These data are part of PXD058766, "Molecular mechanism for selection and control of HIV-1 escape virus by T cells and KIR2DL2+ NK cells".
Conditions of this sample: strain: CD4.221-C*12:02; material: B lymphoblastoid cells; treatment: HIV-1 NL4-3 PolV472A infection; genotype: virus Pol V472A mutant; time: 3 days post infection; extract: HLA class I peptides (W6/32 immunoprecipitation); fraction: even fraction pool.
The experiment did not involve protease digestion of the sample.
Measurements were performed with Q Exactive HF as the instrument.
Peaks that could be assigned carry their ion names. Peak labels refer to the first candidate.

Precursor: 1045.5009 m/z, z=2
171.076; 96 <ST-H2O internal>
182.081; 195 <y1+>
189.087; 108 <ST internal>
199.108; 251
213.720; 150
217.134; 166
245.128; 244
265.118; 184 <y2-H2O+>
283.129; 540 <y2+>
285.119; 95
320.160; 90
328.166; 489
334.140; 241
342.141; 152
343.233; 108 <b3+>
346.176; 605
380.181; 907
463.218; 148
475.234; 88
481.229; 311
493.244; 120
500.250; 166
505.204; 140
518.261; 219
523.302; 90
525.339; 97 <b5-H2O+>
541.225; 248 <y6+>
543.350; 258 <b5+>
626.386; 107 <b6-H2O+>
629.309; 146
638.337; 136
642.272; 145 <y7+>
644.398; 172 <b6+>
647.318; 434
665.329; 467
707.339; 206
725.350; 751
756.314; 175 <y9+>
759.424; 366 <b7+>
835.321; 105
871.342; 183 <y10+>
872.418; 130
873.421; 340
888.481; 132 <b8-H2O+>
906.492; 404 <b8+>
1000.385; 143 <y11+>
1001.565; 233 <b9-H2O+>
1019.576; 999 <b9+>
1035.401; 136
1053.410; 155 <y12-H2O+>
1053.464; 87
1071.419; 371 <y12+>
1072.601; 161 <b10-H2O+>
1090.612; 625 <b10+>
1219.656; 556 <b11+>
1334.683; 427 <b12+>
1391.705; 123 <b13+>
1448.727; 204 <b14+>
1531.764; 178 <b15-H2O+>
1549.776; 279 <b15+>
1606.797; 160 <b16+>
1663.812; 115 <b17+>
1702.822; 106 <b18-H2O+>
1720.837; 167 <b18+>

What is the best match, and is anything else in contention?
KTISLTDFLAEDGGTGGGSTY
Estimated confidence: 0.99

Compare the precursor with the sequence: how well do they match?
The error is +1.0 ppm relative to the theoretical m/z of 1045.4998.

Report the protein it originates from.
Eukaryotic translation initiation factor 4B (EIF4B, P23588, Homo sapiens), residues 13 to 33.

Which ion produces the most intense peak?
The ion at m/z 1019.576 is b9+, corresponding to the first 9 residues (KTISLTDFL), charge 1+.